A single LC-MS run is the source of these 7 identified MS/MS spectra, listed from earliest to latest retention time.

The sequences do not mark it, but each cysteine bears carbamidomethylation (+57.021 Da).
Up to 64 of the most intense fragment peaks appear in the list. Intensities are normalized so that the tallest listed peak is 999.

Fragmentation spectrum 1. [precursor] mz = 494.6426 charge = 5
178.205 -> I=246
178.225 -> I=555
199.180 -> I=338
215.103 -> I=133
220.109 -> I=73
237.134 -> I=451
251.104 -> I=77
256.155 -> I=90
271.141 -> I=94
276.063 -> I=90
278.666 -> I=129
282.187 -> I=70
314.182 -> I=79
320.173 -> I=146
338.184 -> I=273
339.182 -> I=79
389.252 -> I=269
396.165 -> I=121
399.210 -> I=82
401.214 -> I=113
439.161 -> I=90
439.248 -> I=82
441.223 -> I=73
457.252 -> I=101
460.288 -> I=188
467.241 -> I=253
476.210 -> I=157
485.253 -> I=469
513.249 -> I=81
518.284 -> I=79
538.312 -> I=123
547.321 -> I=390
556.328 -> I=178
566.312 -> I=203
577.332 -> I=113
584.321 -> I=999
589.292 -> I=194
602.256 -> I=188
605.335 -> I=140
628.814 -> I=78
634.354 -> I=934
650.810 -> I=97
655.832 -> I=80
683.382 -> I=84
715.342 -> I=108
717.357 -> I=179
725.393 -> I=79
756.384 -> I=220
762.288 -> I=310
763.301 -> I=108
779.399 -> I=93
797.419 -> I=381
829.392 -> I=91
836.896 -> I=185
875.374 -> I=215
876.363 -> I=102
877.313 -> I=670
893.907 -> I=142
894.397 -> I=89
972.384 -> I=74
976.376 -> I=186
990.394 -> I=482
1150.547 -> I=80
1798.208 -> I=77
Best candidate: VHTFVVDCSNREDIYSSAK[+114.0429]K
Posterior probability: 99%
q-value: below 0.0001
Peak annotations:
215.103,internal-VD
237.134,b2
251.104,internal-YS
276.063,internal-DC
314.182,internal-AK[+114.0429]
320.173,b3-H2O
338.184,b3
389.252,y2
399.210,y6^2
401.214,internal-SAK[+114.0429]
460.288,y3
467.241,b4-H2O
485.253,b4
547.321,y4
556.328,a5
566.312,b5-H2O
584.321,b5
634.354,y5
683.382,b6
756.384,y12^2
779.399,y6-H2O
797.419,y6
836.896,b14^2
893.907,y14^2

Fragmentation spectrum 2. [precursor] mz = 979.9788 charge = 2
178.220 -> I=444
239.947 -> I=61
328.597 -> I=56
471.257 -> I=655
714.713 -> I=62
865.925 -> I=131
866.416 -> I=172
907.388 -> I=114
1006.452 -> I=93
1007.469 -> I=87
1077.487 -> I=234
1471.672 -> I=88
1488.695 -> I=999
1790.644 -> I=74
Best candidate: DLK[+114.0429]PSNLAVNEDCELK
Posterior probability: 90%
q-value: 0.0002
Peak annotations:
471.257,b3
865.925,y14^2
907.388,y7
1006.452,y8
1077.487,y9
1471.672,y13-NH3
1488.695,y13

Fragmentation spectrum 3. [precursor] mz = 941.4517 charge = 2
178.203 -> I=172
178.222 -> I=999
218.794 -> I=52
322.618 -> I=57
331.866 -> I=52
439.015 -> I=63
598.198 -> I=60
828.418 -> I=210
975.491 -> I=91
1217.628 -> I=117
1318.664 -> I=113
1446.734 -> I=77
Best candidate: CQFQTK[+114.0429]FPAELENR
Posterior probability: 90%
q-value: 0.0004
Peak annotations:
828.418,y7
975.491,y8
1217.628,y9
1318.664,y10
1446.734,y11

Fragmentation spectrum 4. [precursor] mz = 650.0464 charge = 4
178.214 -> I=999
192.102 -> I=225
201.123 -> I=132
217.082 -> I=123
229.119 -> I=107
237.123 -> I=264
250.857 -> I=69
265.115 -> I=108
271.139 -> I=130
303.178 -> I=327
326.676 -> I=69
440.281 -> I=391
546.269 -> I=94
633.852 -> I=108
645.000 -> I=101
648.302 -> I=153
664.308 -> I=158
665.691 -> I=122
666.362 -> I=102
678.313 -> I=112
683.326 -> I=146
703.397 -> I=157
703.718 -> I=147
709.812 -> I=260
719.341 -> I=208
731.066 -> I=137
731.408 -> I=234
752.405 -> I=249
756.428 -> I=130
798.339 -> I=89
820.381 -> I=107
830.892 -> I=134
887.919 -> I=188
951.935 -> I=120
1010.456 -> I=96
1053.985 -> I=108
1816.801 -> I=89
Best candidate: YTDLDSELK[+114.0429]IM[+15.9949]CTVDHQDQR
Posterior probability: 90%
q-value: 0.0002
Peak annotations:
237.123,a2
265.115,b2
303.178,y2
546.269,y4
683.326,y5
709.812,y11^2
798.339,y6
830.892,y12^2
951.935,y14^2

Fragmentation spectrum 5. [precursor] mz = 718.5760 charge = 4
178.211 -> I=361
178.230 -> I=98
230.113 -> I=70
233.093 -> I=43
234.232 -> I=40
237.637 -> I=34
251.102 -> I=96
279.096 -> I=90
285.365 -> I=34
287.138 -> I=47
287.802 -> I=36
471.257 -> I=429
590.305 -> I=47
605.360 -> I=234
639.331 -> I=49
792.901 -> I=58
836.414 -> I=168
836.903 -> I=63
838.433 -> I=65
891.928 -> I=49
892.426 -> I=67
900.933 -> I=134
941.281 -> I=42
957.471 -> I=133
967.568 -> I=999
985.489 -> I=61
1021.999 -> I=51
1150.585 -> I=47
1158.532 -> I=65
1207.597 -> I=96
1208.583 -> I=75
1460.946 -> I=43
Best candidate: YDYNSGEELESYK[+114.0429]GHFGPIHCVR
Posterior probability: 90%
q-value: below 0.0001
Peak annotations:
251.102,a2
279.096,b2
590.305,y10^2
792.901,y12^2
836.414,y13^2
838.433,y7
891.928,y14-H2O^2
892.426,y14-NH3^2
900.933,y14^2
957.471,y15^2
985.489,y8
1021.999,y16^2
1158.532,y19^2

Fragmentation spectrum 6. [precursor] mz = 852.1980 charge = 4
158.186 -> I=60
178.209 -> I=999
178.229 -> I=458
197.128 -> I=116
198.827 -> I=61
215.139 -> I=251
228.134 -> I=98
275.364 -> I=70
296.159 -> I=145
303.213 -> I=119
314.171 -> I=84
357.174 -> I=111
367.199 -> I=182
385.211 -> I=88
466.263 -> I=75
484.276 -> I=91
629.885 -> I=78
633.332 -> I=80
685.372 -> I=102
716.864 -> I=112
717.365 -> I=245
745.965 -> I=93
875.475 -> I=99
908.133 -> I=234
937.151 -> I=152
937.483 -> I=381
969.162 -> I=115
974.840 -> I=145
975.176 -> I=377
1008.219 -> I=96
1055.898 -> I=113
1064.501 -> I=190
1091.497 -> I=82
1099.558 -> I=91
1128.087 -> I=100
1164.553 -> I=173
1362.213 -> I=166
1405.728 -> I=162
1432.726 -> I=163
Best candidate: EIAAVISPELEHLDK[+114.0429]TLPTM[+15.9949]NNLISQDKR
Posterior probability: 90%
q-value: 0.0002
Peak annotations:
215.139,a2
296.159,b3-H2O
303.213,y2
314.171,b3
367.199,b4-H2O
385.211,b4
466.263,b5-H2O
484.276,b5
633.332,y5
716.864,y12^2
908.133,y22^3
937.151,y23^3
937.483,y23^3 M+1
974.840,y24^3
975.176,y24^3 M+1
1432.726,y12

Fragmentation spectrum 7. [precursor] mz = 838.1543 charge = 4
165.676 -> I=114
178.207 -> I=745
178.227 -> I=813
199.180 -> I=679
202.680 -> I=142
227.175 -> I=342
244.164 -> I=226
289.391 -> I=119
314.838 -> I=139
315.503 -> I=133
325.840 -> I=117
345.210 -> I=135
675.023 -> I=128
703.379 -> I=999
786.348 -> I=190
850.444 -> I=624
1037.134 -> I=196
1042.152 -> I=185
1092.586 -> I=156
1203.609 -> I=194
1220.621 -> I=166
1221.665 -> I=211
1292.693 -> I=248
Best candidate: ILQEYVEHQVDDAMMANAAQK[+114.0429]FPFNTPK
Posterior probability: 90%
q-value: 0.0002
Peak annotations:
199.180,a2
227.175,b2
244.164,y2
345.210,y3
703.379,y6
850.444,y7
1092.586,y8
1203.609,y9-NH3
1220.621,y9

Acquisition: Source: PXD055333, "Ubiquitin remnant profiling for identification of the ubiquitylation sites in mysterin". organism=Homo sapiens. Sample details: strain: HEK293T; material: cells; genotype: mysterin RZ finger mutant (H4509A) overexpression; extract: K-ε-GG ubiquitin remnant peptide enrichment. Enzyme: trypsin. Mass spectrometer: Orbitrap Fusion Lumos. Fragmentation method: HCD.